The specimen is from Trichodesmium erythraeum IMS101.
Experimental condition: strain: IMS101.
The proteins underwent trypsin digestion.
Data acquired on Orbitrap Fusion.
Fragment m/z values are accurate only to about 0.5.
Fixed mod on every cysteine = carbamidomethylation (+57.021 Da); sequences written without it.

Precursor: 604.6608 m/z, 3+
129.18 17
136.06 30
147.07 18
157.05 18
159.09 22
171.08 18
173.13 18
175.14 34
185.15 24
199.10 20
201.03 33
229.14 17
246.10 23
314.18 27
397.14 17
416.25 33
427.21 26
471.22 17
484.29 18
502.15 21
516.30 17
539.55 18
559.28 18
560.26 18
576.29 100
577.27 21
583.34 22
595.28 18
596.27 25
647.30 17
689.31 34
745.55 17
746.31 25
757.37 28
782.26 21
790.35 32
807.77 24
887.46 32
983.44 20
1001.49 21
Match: IAEIVGVEGGPTICGLAR 0.99
Modified residues: only the fixed ones
Elemental formula: C78H134N22O25S
Share of listed intensity explained: 49%
Bonds covered: 12 of 17
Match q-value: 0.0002
From protein: 2-isopropylmalate synthase (leuA, Q112U2)
Position in protein: 64-81
Protein's organism: Trichodesmium erythraeum
Annotation:
576.29 y5
689.31 y6
175.14 y1
416.25 y4
887.46 y8
790.35 y7
314.18 b3
427.21 b4
185.15 b2
246.10 y2
583.34 b6
1001.49 y10
577.27 y5 isotope
157.05 y1-H2O or a2
559.28 y5-NH3
229.14 y2-NH3